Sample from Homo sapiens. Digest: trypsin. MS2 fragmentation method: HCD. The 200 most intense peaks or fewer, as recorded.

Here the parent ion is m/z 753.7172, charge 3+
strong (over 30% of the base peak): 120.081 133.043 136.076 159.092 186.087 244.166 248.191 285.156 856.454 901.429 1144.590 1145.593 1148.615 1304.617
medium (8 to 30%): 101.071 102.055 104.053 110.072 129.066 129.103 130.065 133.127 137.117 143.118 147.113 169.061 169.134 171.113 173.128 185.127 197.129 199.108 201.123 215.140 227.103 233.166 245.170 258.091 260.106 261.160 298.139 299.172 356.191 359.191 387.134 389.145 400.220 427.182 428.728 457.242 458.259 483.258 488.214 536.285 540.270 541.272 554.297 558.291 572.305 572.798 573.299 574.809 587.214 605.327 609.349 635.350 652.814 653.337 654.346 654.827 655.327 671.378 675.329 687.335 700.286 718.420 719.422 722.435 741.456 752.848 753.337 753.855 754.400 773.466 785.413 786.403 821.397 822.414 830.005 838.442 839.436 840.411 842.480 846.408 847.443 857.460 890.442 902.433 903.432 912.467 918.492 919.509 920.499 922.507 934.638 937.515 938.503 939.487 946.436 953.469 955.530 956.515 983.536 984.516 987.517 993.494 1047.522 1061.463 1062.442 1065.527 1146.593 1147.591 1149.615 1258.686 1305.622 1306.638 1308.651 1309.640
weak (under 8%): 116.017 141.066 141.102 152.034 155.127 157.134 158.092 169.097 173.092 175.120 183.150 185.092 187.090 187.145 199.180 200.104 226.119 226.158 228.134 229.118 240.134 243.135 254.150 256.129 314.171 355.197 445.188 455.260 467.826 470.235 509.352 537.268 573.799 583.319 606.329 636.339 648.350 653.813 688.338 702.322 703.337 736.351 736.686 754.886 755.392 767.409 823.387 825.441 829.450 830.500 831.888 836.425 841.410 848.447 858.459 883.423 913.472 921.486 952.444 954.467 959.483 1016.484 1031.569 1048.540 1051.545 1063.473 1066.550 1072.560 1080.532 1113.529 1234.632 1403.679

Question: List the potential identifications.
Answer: GQLTTAVNAVC(+57.02)PEAELFVDPK (prob. 99%)

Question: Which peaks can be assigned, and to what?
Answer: 101.071 -> Imm-Q, 102.055 -> Imm-E, 120.081 -> Imm-F, 129.103 -> y1-H2O, 133.043 -> Imm-C(cam), 147.113 -> y1, 158.092 -> a2, 169.061 -> b2-NH3, 186.087 -> b2, 187.090 -> b2 13C, 244.166 -> y2, 245.170 -> y2 13C, 285.156 -> internal AVN, 298.139 -> internal PEA, 299.172 -> b3, 314.171 -> internal AEL, 356.191 -> internal AVNA, 359.191 -> y3, 387.134 -> internal C(+57.02)PE, 400.220 -> b4, 427.182 -> internal PEAE, 445.188 -> internal NAVC(+57.02), 458.259 -> y4, 483.258 -> b5-H2O, 540.270 -> internal PEAEL, 541.272 -> internal PEAEL 13C, 554.297 -> b6-H2O, 572.305 -> b6, 572.798 -> y10++, 605.327 -> y5, 606.329 -> y5 13C, 652.814 -> y11++, 671.378 -> b7, 687.335 -> internal PEAELF, 688.338 -> internal PEAELF 13C, 718.420 -> y6, 719.422 -> y6 13C, 767.409 -> b8-H2O, 785.413 -> b8, 829.450 -> y7-H2O, 838.442 -> b9-H2O, 839.436 -> b9-NH3, 856.454 -> b9, 857.460 -> b9 13C, 858.459 -> b9 13C2, 918.492 -> y8, 937.515 -> b10-H2O, 938.503 -> b10-NH3, 955.530 -> b10, 1144.590 -> y10, 1145.593 -> y10 13C, 1146.593 -> y10 13C2, 1147.591 -> y10 13C3, 1304.617 -> y11, 1305.622 -> y11 13C, 1403.679 -> y12

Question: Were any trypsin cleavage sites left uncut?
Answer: Zero missed sites.

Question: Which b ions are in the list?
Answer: b2, b3, b4, b6, b7, b8, b9 and b10.

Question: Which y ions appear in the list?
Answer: y1, y2, y3, y4, y5, y6, y8, y10, y11 and y12.

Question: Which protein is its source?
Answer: Probable ATP-dependent RNA helicase DHX37 (DHX37, Q8IY37), residues 893 to 913.